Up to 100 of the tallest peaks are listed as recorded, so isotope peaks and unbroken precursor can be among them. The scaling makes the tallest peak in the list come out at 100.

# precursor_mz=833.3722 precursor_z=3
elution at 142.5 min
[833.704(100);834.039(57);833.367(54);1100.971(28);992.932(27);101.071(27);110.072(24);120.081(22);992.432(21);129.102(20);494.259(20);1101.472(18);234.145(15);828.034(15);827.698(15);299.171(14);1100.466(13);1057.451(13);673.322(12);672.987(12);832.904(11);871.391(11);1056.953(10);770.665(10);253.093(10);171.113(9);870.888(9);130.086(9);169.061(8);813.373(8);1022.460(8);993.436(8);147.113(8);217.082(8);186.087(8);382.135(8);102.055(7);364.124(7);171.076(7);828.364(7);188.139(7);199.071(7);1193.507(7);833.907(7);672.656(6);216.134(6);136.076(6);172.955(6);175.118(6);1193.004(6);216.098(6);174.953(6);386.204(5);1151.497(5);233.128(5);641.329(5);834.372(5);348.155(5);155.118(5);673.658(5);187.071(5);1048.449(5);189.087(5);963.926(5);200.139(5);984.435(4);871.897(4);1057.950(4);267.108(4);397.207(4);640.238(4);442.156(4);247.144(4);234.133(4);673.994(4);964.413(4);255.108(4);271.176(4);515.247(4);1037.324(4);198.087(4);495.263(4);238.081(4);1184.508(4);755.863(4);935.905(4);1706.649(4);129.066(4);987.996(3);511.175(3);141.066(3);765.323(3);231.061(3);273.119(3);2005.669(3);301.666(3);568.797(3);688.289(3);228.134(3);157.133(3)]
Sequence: IGQSEGGEN(deam)DVFIEHDEFPYSK
Certainty: confident
Mods: deamidation on N9; Molecular formula: C110H156N26O41; Mass error: +1.1 ppm; Backbone bonds with an ion: 16 of 21; From protein: BMA-HSP-110 (bma-hsp-110, A0A0K0IYH1); Position in protein: 411-432; Precursor neutral mass: 2497.095 Da
Peak annotations: y1 147.113 | y2 234.145 | y3 397.207 | y4 494.259 | y5 641.329 | y8 1022.460 | y9 1151.497 | y12 2+ 755.863 | y13 2+ 813.373 | y14 2+ 870.888 | y16 2+ 963.926 | y17 2+ 992.432 | y18 2+ 1056.953 | y19 2+ 1100.466 | y21 2+ 1193.004 | b2 171.113 | b3 299.171 | b4 386.204 | b5 515.247 | y1-H2O 129.102 | y1-NH3 130.086 | y2-H2O 216.134 | y18-NH3 2+ 1048.449 | y21-NH3 2+ 1184.508 | a3 271.176 | prec-NH3 3+ 827.698 | prec 3+ 833.367 | int. EG-H2O 169.061 | int. GQ 186.087 | int. EG 187.071 | int. SE-CO 189.087 | int. QS-H2O 198.087 | int. SE-H2O 199.071 | int. QS 216.098 | int. SE 217.082 | int. N(deam)D 231.061 | int. VF 247.144 | int. HD 253.093 | int. GQS-H2O 255.108 | int. EH 267.108 | int. GQS 273.119 | int. PYS 348.155 | int. EHD-H2O 364.124 | int. EHD 382.135 | int. EHDE 511.175 | imm Q 101.071 | imm E 102.055 | imm H 110.072 | imm F 120.081 | imm Y 136.076 | y4 iso1 495.263 | prec-NH3 3+ iso1 828.034 | prec-NH3 3+ iso2 828.364 | prec 3+ iso1 833.704 | prec 3+ iso2 834.039 | prec 3+ iso3 834.372 | y14 2+ iso1 871.391 | y14 2+ iso2 871.897 | y17 2+ iso1 992.932 | y17 2+ iso2 993.436 | y18 2+ iso1 1057.451 | y18 2+ iso2 1057.950 | y19 2+ iso1 1100.971 | y19 2+ iso2 1101.472 | y21 2+ iso1 1193.507

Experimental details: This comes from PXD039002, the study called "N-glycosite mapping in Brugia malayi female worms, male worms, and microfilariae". The sample was prepared from Brugia malayi. Recorded for this sample: material: whole worms; time: adult male; treatment: PNGase F deglycosylation in 18O water; extract: total tryptic peptides (no enrichment). Digestion was done with trypsin. Instrument used: Q Exactive.